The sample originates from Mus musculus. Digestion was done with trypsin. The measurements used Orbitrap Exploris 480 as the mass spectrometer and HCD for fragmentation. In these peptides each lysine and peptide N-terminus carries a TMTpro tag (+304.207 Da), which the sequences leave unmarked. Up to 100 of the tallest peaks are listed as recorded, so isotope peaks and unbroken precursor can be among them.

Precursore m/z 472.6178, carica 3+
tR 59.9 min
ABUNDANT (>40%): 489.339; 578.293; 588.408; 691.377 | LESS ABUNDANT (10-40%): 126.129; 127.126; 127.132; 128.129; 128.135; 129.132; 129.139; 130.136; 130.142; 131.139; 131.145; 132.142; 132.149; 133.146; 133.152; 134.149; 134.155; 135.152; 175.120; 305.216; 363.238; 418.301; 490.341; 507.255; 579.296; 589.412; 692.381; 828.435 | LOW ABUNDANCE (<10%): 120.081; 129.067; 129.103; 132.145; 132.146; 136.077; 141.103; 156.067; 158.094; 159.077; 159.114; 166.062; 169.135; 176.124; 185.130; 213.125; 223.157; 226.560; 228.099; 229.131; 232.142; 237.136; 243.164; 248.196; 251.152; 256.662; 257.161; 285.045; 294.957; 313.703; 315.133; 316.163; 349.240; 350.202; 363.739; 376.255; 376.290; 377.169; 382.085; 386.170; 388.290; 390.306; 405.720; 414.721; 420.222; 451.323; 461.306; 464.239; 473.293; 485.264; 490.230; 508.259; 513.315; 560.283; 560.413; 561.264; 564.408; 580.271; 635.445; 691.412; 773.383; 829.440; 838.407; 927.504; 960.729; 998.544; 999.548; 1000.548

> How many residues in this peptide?
Residue count: 11.

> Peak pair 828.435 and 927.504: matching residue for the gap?
The gap is 99.069, which matches valine (V), residue mass 99.068.

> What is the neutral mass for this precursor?
Applying (m/z − 1.00728) × 3 yields 1414.832 Da.

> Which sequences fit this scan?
{"LAVHLASSSAR": 0.99}

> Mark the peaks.
mz,ion
126.129,tag reporter
127.126,tag reporter
127.132,tag reporter
128.129,tag reporter
128.135,tag reporter
129.132,tag reporter
129.139,tag reporter
130.136,tag reporter
130.142,tag reporter
131.139,tag reporter
131.145,tag reporter
132.142,tag reporter
132.145,tag reporter
132.146,tag reporter
132.149,tag reporter
133.146,tag reporter
133.152,tag reporter
134.149,tag reporter
134.155,tag reporter
135.152,tag reporter
158.094,y1-NH3
159.077,AS internal
175.120,y1
176.124,y1 isotope
185.130,LA internal
223.157,HL-CO internal
229.131,y2-NH3
237.136,VH internal
251.152,HL internal
305.216,whole tag
316.163,y3-NH3
363.238,b4++
363.739,b4++ isotope
390.306,a1
405.720,y8-H2O++
414.721,y8++
418.301,b1
420.222,y4
489.339,b2
490.230,y5-NH3
490.341,b2 isotope
507.255,y5
508.259,y5 isotope
560.283,y6-H2O
560.413,a3
561.264,y6-NH3
578.293,y6
579.296,y6 isotope
588.408,b3
589.412,b3 isotope
691.377,y7
692.381,y7 isotope
828.435,y8
829.440,y8 isotope
927.504,y9
998.544,y10
999.548,y10 isotope
1000.548,y10 2nd isotope

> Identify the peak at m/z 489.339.
Identity of m/z 489.339: b2 - the first 2 residues (LA), charge 1+.

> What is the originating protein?
Ubiquitin carboxyl-terminal hydrolase 20 (Usp20, Q8C6M1), residues 96 to 106.

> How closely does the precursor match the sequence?
The theoretical value, m/z 472.6145, yields a relative error of +7.0 ppm.

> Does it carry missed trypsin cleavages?
No site was missed.